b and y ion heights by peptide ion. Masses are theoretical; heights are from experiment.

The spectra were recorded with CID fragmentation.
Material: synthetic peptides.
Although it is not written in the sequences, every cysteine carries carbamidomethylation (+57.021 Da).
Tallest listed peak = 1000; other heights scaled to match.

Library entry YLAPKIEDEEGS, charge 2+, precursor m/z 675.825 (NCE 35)
277.155 (570) "b2"
292.114 (34) "y3"
348.192 (395) "b3"
421.157 (18) "y4"
445.245 (12) "b4"
453.706 (1) "y8++"
465.750 (7) "b8++"
530.271 (40) "b9++"
536.183 (65) "y5"
537.751 (374) "y10++"
573.340 (22) "b5"
594.793 (385) "b10++"
623.304 (415) "b11++"
665.226 (19) "y6"
686.424 (88) "b6"
778.310 (35) "y7"
815.466 (157) "b7"
906.405 (23) "y8"
930.493 (83) "b8"
1003.458 (1000) "y9"
1059.536 (205) "b9"
1074.495 (686) "y10"
1187.579 (14) "y11"
1188.578 (235) "b10"
1245.600 (15) "b11"

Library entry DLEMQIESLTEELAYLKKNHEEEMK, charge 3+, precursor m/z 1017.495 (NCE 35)
358.161 (83) "b3"
407.196 (7) "y3"
489.201 (57) "b4"
536.238 (13) "y4"
617.260 (78) "b5"
643.332 (9) "y10++"
665.281 (11) "y5"
730.344 (91) "b6"
760.382 (39) "y12++"
802.340 (20) "y6"
859.387 (66) "b7"
881.446 (43) "y14++"
916.383 (41) "y7"
945.967 (153) "y15++"
946.419 (70) "b8"
996.491 (188) "y16++"
1044.478 (22) "y8"
1053.033 (135) "y17++"
1059.503 (47) "b9"
1096.549 (280) "y18++"
1125.072 (10) "b19++"
1160.550 (1000) "b10"
1161.070 (625) "y19++"
1172.573 (16) "y9"
1217.612 (517) "y20++"
1258.123 (19) "b21++"
1281.641 (398) "y21++"
1285.657 (21) "y10"
1347.162 (404) "y22++"
1411.683 (136) "y23++"
1418.635 (9) "b12"
1448.720 (1) "y11"
1452.686 (12) "b24++"
1519.757 (7) "y12"
1531.720 (6) "b13"
1602.757 (5) "b14"
1632.841 (1) "y13"
1761.884 (1) "y14"
1878.904 (2) "b16"

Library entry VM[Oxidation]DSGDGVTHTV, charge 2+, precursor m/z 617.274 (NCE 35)
219.134 (23) "y2"
247.111 (237) "b2"
356.193 (104) "y3"
362.138 (162) "b3"
436.709 (5) "y9++"
449.170 (103) "b4"
457.241 (275) "y4"
494.223 (22) "y10++"
506.192 (39) "b5"
508.211 (140) "b10++"
556.309 (67) "y5"
558.735 (426) "b11++"
567.740 (447) "y11++"
621.218 (10) "b6"
678.240 (27) "b7"
728.357 (89) "y7"
777.308 (167) "b8"
785.379 (271) "y8"
872.411 (225) "y9"
878.356 (26) "b9"
987.438 (1000) "y10"
1015.415 (71) "b10"
1116.463 (10) "b11"
1134.473 (22) "y11"

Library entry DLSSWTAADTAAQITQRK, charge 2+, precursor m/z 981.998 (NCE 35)
303.214 (15) "y2"
403.182 (15) "b4"
431.272 (53) "y3"
532.320 (246) "y4"
589.262 (54) "b5"
601.828 (68) "y11++"
637.347 (40) "y12++"
645.404 (218) "y5"
687.870 (199) "y13++"
690.309 (68) "b6"
761.346 (87) "b7"
773.463 (213) "y6"
780.910 (261) "y14++"
824.426 (263) "y15++"
832.384 (143) "b8"
844.500 (473) "y7"
867.942 (468) "y16++"
915.537 (383) "y8"
924.484 (1000) "y17++"
947.411 (134) "b9"
1016.585 (925) "y9"
1048.458 (23) "b10"
1119.495 (26) "b11"
1131.612 (505) "y10"
1190.532 (43) "b12"
1202.649 (518) "y11"
1273.686 (460) "y12"
1318.591 (50) "b13"
1374.734 (407) "y13"
1431.675 (28) "b14"
1560.813 (34) "y14"
1647.845 (7) "y15"
1816.882 (4) "b17"

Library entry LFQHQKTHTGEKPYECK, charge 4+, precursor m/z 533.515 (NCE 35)
261.160 (133) "b2"
261.482 (133) "b6+++"
263.642 (1) "b4++"
275.471 (8) "y6+++"
295.164 (4) "b7+++"
300.128 (5) "y4++"
307.143 (250) "y2"
318.485 (2) "y7+++"
327.672 (18) "b5++"
337.492 (10) "y8+++"
340.851 (15) "b8+++"
348.655 (529) "y5++"
371.174 (30) "y9+++"
374.533 (10) "b9+++"
389.218 (54) "b3"
391.719 (52) "b6++"
393.540 (6) "b10+++"
416.861 (132) "y10+++"
436.186 (66) "y3"
436.555 (66) "b11+++"
442.243 (114) "b7++"
450.543 (97) "y11+++"
477.223 (49) "y7++"
493.242 (118) "y12+++"
505.734 (579) "y8++"
510.772 (359) "b8++"
526.277 (96) "b4"
535.928 (2) "y13+++"
556.258 (362) "y9++"
561.296 (72) "b9++"
565.958 (22) "b14+++"
581.614 (1000) "y14+++"
599.249 (166) "y4"
608.972 (292) "b15+++"
624.300 (176) "y15+++"
624.788 (460) "y10++"
654.328 (312) "b11++"
654.336 (312) "b5"
662.316 (342) "b16+++"
673.323 (719) "y16+++"
675.311 (187) "y11++"
696.302 (405) "y5"
718.376 (414) "b12++"
739.359 (77) "y12++"
782.431 (135) "b6"
803.388 (55) "y13++"
824.397 (26) "y6"
848.434 (17) "b14++"
883.478 (15) "b7"
912.955 (12) "b15++"
953.440 (7) "y7"
992.970 (4) "b16++"
1009.481 (3) "y16++"
1010.461 (10) "y8"
1020.537 (2) "b8"
1111.509 (8) "y9"
1121.585 (1) "b9"
1178.607 (1) "b10"
1307.649 (2) "b11"